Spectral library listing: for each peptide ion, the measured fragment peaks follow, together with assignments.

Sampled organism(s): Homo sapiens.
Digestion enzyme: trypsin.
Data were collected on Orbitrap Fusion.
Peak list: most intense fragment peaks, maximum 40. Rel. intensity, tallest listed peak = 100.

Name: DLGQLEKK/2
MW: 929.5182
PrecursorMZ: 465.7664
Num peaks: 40
120.081 7
127.087 3
129.102 10 y1-H2O
130.087 3 y1-NH3
136.532 2
143.118 2
147.114 6 y1
167.082 3
173.129 6
173.457 10
173.491 100
173.504 9
175.119 5
183.114 6
186.088 7
200.140 3
201.124 15 a2
204.135 11
211.109 9 b2-H2O
228.134 4
229.119 23 b2
272.171 3
273.776 3
291.167 28
299.173 7 internal LGQ
300.156 4
303.233 3
304.216 4
321.242 5
327.178 3
404.251 14 y3
414.201 4 b4
422.052 4
483.647 4
483.741 6
483.808 5
517.339 6 y4
527.290 3 b5
631.381 15
702.419 27 y6
Posterior probability: 0.90

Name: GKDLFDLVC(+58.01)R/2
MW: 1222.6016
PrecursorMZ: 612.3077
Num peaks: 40
110.072 10
120.081 38 Imm-F
129.102 74
130.087 9
136.076 26
147.113 14
173.493 100
175.119 21 y1
185.056 9
186.124 38 b2
187.145 13
201.124 13
203.067 13
214.120 9
219.150 14
228.133 9
231.062 22
258.109 11
288.084 32
301.151 18 b3
341.147 11
357.176 10
359.156 9
387.151 12
397.221 9
414.246 31
496.303 8
501.280 16
548.291 17 y4
577.337 14
615.325 27
663.320 21 y5
743.380 10
805.452 12
810.386 46 y6
844.432 12
845.436 23
904.562 13
923.472 21 y7
1038.500 56 y8
Posterior probability: 0.99

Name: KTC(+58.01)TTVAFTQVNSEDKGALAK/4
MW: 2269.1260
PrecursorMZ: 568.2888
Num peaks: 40
120.081 100 Imm-F
129.102 45 y1-H2O
147.113 27 y1
191.118 15
218.150 22 y2
230.114 35 internal TQ
369.125 17
459.296 21 y5
514.286 16
516.773 28 y10++
547.323 23
566.308 47 y11++
575.254 42 b5-H2O
587.391 20 y6
593.265 52 b5
608.835 27
621.332 22 y12-H2O++
621.828 51 y12-NH3++
630.335 33 y12++
658.365 35
672.354 16 y13-NH3++
674.323 19 b6-H2O
675.379 20
680.862 75 y13++
692.333 65 b6
713.889 17
745.377 24
745.892 17
754.396 36 y14++
754.897 42 y14++ 13C
763.372 66 b7
774.453 28
780.911 18 y15-H2O++
781.411 21 y15-H2O++ 13C
789.914 23 y15++
815.335 19
910.440 16 b8
918.494 25 y9
1032.539 53 y10
1131.608 28 y11
Posterior probability: 0.99